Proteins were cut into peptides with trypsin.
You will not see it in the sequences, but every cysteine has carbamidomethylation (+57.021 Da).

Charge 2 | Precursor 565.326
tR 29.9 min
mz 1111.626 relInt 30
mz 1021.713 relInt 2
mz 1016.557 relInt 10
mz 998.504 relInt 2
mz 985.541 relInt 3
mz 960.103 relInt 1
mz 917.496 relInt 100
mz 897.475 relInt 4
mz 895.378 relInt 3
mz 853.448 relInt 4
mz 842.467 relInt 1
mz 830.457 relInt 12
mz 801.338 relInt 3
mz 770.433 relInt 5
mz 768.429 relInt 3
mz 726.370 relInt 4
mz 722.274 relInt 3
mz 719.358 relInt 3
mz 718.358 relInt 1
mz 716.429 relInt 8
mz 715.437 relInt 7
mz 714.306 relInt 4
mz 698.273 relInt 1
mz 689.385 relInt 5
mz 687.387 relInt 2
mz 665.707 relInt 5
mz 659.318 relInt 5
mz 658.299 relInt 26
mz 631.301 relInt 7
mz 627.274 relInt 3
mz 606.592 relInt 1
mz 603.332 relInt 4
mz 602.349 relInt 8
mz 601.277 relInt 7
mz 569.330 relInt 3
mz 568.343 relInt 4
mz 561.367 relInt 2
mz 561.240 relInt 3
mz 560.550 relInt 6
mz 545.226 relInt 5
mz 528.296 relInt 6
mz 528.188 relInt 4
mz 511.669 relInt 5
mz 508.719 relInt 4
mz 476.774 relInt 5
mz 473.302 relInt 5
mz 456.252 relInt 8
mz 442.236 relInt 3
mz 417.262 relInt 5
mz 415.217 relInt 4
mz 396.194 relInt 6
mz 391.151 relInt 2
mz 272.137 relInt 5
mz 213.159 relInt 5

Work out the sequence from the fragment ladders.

From precursor m/z 565.326 and charge 2+, the neutral mass comes to 1128.637 Da.

From the C-terminus, the y series, with water plus one proton (19.018) as its origin:
y ion 473.302: +454.284 = a stretch of undetermined residues
y ion 602.349: +129.047 = E
y ion 715.437: +113.088 = L/I
y ion 830.457: +115.020 = D
y ion 917.496: +87.039 = S
y ion 1016.557: +99.061 = V
Step from the final y ion to the whole peptide (MH+): 113.09 = L/I

Reading from the N-terminal end, the b series starts at a proton (1.007):
b2 213.159: +212.152 = a gap that fits L/I + V (order open)
b4 415.217: +202.058 = a gap that fits A + M, or D + S (order open)
b5 528.296: +113.079 = L/I

Sequence with mass gaps: LVSDLE[454.284]. L stands for leucine or isoleucine, which have the same mass.

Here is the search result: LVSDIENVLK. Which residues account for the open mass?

NVLK accounts for the 454.284 gap (calc. 454.290).
Total: 1128.639 Da calculated, 1128.637 Da from the precursor.

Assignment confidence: almost certain, 99%
Fragment assignments: 917.496: y8+, 830.457: y7+, 1016.557: y9+, 602.349: y5+, 715.437: y6+, 528.296: b5+, 213.159: b2+, 473.302: y4+, 415.217: b4+